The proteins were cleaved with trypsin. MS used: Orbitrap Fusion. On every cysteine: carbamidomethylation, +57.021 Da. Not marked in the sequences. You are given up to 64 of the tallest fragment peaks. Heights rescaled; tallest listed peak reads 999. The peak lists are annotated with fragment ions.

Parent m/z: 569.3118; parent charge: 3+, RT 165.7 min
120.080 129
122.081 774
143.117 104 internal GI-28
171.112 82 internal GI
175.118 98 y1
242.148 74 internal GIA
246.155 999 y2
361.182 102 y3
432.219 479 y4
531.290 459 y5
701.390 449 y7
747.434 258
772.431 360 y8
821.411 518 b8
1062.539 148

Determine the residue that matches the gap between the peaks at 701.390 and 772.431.
A residue mass of 71.037, that of alanine (A), matches the observed gap of 71.041.

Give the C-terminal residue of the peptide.
R = arginine.

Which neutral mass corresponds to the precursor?
Evaluating 3 × (m/z − 1.00728) gives 1704.914 Da.

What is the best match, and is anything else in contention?
IDDHVGIAIAGLVADAR - high

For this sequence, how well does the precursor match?
Calculated m/z: 569.3126; error: -1.4 ppm.

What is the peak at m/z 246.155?
Ion: y2. m/z: 246.155. Corresponds to the last 2 residues (AR), charge 1+.

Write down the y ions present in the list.
y1, y2, y3, y4, y5, y7 and y8.